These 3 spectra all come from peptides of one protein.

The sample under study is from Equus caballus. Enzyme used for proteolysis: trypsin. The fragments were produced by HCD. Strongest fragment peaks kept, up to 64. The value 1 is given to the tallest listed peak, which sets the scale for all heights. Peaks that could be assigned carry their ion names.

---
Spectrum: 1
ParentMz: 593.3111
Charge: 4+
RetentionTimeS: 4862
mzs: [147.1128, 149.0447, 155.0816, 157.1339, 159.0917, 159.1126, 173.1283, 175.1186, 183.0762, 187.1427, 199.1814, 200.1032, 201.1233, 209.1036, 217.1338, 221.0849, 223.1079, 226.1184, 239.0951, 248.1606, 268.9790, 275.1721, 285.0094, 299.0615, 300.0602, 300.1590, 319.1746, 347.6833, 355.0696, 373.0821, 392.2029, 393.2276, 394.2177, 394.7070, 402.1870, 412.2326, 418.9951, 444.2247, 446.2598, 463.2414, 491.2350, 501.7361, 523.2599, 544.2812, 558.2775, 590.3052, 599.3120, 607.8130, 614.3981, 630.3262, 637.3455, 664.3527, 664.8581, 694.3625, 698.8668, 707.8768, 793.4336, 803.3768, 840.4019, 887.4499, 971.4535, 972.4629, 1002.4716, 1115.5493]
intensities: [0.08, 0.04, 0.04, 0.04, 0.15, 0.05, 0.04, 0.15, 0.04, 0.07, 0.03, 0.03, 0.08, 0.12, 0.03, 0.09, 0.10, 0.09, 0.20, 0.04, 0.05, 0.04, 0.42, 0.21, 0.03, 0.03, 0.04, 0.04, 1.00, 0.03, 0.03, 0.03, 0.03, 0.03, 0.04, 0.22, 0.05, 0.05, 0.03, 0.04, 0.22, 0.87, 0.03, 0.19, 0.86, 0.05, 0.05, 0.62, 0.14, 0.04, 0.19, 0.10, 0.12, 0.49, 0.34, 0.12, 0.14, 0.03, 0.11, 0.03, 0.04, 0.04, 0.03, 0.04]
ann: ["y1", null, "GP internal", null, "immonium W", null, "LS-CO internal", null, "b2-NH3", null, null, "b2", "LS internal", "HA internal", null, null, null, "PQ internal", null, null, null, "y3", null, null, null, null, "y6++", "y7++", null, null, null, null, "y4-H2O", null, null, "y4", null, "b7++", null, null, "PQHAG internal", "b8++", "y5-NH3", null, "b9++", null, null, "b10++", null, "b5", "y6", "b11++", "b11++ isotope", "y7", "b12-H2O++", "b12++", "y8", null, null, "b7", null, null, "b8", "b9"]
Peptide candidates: {"AQHRHWADLVLSYVGPQHAGK": 0.99}

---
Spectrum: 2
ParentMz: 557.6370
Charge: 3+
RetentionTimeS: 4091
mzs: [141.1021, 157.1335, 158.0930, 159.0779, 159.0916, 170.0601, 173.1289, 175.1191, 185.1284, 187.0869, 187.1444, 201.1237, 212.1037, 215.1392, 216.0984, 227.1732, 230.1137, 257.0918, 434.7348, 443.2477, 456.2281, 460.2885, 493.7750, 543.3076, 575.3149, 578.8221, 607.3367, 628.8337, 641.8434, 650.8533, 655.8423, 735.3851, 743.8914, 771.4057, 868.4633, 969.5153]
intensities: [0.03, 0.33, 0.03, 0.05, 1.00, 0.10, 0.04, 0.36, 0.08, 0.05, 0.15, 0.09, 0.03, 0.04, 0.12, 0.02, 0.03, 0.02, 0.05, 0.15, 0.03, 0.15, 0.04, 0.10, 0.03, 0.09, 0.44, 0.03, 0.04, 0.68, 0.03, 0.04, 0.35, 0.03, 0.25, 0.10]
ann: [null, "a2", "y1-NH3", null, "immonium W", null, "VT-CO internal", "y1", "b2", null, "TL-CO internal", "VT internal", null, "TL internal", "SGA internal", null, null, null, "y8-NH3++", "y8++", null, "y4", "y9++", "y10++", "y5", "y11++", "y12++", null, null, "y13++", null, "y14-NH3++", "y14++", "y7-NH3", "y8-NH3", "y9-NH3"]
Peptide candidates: {"ALWSGAVTPGRDATLR": 0.99}

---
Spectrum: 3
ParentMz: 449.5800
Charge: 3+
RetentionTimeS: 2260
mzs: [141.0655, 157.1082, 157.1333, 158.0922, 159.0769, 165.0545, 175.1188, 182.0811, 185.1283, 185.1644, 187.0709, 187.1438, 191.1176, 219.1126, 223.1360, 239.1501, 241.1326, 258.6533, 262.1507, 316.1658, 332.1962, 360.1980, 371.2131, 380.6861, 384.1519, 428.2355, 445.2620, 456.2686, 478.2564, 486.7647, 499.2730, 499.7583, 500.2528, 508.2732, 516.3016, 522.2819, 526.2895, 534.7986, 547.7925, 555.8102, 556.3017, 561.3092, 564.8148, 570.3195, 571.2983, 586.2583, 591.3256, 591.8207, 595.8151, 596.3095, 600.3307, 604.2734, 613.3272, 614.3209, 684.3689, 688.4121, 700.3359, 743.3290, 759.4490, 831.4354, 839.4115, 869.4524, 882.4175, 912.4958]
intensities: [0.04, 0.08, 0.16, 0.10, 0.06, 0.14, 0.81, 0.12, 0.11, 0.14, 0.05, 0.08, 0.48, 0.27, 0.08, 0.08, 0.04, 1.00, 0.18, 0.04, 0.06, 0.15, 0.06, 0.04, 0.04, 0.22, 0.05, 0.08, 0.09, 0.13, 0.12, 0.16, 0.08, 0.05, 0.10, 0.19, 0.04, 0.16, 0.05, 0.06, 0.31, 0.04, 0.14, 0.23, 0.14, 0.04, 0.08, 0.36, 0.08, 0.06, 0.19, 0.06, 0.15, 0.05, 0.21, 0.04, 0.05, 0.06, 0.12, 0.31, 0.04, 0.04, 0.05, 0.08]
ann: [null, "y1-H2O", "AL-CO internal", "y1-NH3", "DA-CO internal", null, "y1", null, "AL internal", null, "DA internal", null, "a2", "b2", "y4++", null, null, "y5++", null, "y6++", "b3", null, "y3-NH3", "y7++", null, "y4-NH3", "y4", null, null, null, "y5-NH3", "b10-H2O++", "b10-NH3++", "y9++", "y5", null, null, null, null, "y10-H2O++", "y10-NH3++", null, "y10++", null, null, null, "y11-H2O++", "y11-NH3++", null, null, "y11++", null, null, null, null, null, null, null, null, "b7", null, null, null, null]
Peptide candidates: {"FALVREDAGGRR": 0.99}

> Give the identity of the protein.
Alpha-1-B glycoprotein (A1BG, F6VJR6).

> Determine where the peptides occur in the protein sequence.
FALVREDAGGRR (344-355), ALWSGAVTPGRDATLR (417-432), AQHRHWADLVLSYVGPQHAGK (458-478).

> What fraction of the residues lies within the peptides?
10%, that is 49 of 506 residues.